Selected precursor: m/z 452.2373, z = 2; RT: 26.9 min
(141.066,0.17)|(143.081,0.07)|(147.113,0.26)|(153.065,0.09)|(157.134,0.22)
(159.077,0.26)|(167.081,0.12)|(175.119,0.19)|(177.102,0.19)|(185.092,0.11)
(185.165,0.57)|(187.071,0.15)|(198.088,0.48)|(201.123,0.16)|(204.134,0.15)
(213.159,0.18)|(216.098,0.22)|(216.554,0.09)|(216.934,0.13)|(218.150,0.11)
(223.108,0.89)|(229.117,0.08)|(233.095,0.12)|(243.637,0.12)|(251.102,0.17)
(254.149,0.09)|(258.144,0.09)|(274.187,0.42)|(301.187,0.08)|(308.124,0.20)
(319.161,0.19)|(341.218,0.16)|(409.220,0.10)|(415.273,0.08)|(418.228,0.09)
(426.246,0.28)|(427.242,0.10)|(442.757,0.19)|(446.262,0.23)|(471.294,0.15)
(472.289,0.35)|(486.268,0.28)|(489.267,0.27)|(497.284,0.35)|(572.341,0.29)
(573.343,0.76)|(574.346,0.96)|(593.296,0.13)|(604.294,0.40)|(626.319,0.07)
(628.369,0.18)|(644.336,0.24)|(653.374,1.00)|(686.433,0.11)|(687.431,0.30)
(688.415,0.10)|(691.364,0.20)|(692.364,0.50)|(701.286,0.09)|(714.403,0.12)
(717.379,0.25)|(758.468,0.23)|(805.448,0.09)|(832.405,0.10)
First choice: SYGVAPGPR
Match confidence: 99%
Could also be: nothing close
Precursor error: -1.1 ppm; Share of listed intensity explained: 22%; Backbone bonds with an ion: 5 of 8; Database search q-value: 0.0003; Organism: Bos taurus; Stretches of unproven order: S1-Y2, P6-P8
Annotation:
(141.066,0.17) <none>|(143.081,0.07) <none>|(147.113,0.26) <none>|(153.065,0.09) <none>|(157.134,0.22) <none>
(159.077,0.26) <none>|(167.081,0.12) <none>|(175.119,0.19) <y1>|(177.102,0.19) <none>|(185.092,0.11) <none>
(185.165,0.57) <none>|(187.071,0.15) <none>|(198.088,0.48) <none>|(201.123,0.16) <none>|(204.134,0.15) <none>
(213.159,0.18) <none>|(216.098,0.22) <none>|(216.554,0.09) <none>|(216.934,0.13) <none>|(218.150,0.11) <none>
(223.108,0.89) <a2>|(229.117,0.08) <none>|(233.095,0.12) <b2-18>|(243.637,0.12) <none>|(251.102,0.17) <b2>
(254.149,0.09) <none>|(258.144,0.09) <none>|(274.187,0.42) <none>|(301.187,0.08) <none>|(308.124,0.20) <b3>
(319.161,0.19) <none>|(341.218,0.16) <none>|(409.220,0.10) <y4-17>|(415.273,0.08) <none>|(418.228,0.09) <none>
(426.246,0.28) <y4>|(427.242,0.10) <none>|(442.757,0.19) <none>|(446.262,0.23) <none>|(471.294,0.15) <none>
(472.289,0.35) <none>|(486.268,0.28) <none>|(489.267,0.27) <none>|(497.284,0.35) <y5>|(572.341,0.29) <none>
(573.343,0.76) <none>|(574.346,0.96) <none>|(593.296,0.13) <none>|(604.294,0.40) <none>|(626.319,0.07) <none>
(628.369,0.18) <none>|(644.336,0.24) <none>|(653.374,1.00) <y7>|(686.433,0.11) <none>|(687.431,0.30) <none>
(688.415,0.10) <none>|(691.364,0.20) <none>|(692.364,0.50) <none>|(701.286,0.09) <none>|(714.403,0.12) <none>
(717.379,0.25) <none>|(758.468,0.23) <none>|(805.448,0.09) <none>|(832.405,0.10) <none>

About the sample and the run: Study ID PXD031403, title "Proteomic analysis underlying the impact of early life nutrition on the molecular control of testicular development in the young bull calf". The sample material stems from Bos taurus. Recorded for this sample: material: testes parenchyma. Proteins were subjected to digestion with trypsin. Data were collected with HCD fragmentation on Q Exactive.